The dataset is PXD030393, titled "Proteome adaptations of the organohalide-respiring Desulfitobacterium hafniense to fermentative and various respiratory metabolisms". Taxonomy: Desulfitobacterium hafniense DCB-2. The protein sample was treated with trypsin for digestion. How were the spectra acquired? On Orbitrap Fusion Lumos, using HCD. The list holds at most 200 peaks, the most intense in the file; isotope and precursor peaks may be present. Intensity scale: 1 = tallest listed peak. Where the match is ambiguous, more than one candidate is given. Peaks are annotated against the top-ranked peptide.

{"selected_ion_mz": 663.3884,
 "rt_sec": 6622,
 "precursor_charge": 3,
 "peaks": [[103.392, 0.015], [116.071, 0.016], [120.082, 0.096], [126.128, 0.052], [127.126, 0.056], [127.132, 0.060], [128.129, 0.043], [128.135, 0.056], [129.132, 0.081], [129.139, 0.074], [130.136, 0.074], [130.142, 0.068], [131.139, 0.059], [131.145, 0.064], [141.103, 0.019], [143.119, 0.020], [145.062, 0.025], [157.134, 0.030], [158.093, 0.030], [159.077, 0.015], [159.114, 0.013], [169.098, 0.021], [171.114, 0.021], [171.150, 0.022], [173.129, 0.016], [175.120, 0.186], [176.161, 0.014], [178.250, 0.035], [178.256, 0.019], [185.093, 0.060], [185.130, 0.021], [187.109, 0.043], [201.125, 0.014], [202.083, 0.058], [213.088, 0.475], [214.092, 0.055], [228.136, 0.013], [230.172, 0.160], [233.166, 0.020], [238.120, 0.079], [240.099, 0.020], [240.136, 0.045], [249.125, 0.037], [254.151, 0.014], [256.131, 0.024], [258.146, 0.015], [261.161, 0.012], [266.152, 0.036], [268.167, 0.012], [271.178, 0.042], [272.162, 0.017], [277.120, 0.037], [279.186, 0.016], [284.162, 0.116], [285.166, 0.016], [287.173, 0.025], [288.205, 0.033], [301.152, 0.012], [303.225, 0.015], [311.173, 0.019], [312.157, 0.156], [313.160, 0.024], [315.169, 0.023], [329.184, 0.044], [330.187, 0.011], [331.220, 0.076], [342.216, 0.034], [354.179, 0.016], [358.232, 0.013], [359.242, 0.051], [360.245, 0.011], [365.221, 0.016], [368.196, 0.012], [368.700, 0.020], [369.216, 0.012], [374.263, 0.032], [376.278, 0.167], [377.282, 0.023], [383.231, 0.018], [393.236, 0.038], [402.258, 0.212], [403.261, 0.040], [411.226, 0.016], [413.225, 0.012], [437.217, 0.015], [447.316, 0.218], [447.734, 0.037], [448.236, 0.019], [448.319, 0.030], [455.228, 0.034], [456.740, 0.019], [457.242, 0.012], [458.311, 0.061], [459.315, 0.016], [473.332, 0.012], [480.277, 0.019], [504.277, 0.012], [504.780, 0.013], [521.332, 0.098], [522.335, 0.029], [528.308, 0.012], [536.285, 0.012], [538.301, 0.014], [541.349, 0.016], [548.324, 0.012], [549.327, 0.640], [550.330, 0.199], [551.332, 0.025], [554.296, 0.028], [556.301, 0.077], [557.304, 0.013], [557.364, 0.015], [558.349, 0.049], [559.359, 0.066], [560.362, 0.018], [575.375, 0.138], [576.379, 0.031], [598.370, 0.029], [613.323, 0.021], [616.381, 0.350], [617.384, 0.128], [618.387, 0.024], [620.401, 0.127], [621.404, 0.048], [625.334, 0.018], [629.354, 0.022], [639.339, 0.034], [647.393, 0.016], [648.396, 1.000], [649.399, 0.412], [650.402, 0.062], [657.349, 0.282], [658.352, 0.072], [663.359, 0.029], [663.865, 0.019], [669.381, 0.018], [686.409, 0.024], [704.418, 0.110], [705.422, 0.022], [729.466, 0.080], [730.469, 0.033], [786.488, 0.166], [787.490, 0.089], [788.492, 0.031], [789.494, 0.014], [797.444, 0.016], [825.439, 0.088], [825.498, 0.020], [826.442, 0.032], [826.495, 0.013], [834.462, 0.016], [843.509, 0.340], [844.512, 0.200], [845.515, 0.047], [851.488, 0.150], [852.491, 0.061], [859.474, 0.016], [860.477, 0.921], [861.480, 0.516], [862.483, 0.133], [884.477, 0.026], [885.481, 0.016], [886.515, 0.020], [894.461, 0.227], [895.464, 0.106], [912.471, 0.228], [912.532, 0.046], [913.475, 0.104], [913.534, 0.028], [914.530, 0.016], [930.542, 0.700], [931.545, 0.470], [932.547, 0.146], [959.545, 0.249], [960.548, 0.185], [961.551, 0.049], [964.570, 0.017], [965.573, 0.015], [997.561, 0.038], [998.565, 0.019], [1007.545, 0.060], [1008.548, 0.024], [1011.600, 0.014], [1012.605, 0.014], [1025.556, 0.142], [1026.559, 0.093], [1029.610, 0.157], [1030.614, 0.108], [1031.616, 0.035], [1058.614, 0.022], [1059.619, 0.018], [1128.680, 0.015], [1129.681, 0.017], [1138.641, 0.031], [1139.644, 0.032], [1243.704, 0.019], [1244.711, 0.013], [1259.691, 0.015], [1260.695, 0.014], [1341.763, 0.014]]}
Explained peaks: y1 +R (175.120), y2 +I (288.205), y3 +A (359.242), y4 +V (458.311), y5 +T (559.359), y6 +G (616.381), y7 +L (729.466), y8 +G (786.488), y9 +G (843.509), y10 +S (930.542), y11 +V (1029.610), y12 +V (1128.680), y13 +D (1243.704), b1 +(tmt)-T (331.220), b2 +A (402.258), b3 +F (549.327), b4 +V (648.396), b6 +PD (860.477), b7 +V (959.545), b8 +V (1058.614), b11 +SGG (1259.691), y1-NH3 (158.093), y2-NH3 (271.178), y3-NH3 (342.216), y5-H2O (541.349), y6-H2O (598.370), y9-H2O (825.498), y10-H2O (912.532), y11-H2O (1011.600), a1 (303.225), a2 (374.263), a3 (521.332), a4 (620.401), a7 (931.545), a8 (1030.614), internal-GL-CO (143.119), internal-SG (145.062), internal-AI-CO (157.134), internal-GT (159.077), internal-VS-CO (159.114), internal-VS-H2O (169.098), internal-GL (171.114), internal-TV-CO (173.129), internal-PD-CO (185.093), internal-AI (185.130), internal-VS (187.109), internal-TV (201.125), internal-SGG (202.083), internal-PD (213.088), internal-GGL (228.136), internal-GTV-H2O (240.136), internal-LGT-H2O (254.151), internal-GTV (258.146), internal-LGT (272.162), internal-VSGG (301.152), internal-VPD (312.157), internal-SGGL (315.169), internal-GLGT (329.184), internal-VPDV (411.226), Imm-F (120.082), whole tag (230.172), reporter (126.128), reporter (127.126), reporter (127.132), reporter (128.129), reporter (128.135), reporter (129.132), reporter (129.139), reporter (130.136), reporter (130.142), reporter (131.139), reporter (131.145), internal-PD iso1 (214.092), internal-VPD iso1 (313.160), internal-GLGT iso1 (330.187), y3 iso1 (360.245), b2 iso1 (403.261), y4 iso1 (459.315), a3 iso1 (522.335), b3 iso1 (550.330), b3 iso2 (551.332), y5 iso1 (560.362), y6 iso1 (617.384), y6 iso2 (618.387), a4 iso1 (621.404), b4 iso1 (649.399), b4 iso2 (650.402), y7 iso1 (730.469), y8 iso1 (787.490), y8 iso2 (788.492), y8 iso3 (789.494), y9-H2O iso1 (826.495), y9 iso1 (844.512), y9 iso2 (845.515), b6 iso1 (861.480), b6 iso2 (862.483), y10-H2O iso1 (913.534), y10-H2O iso2 (914.530), a7 iso1 (932.547), b7 iso1 (960.548), b7 iso2 (961.551), y11-H2O iso1 (1012.605), a8 iso1 (1031.616), b8 iso1 (1059.619), y12 iso1 (1129.681), y13 iso1 (1244.711), b11 iso1 (1260.695)
Top hit: (tmt)-TAFVPDVVSGGLGTVAIR (0.99)
Molecular formula: C87[13C]4H151N22[15N]O26
Explained intensity: 73%
Backbone bonds with an ion: 17 of 17
Protein match: Threonylcarbamoyl-AMP synthase (Dhaf_4831, B8FZ74)
Position in protein: 106-123
Taxon: Desulfitobacterium hafniense
Measured neutral mass: 1987.143 Da
Order not shown by the fragments: none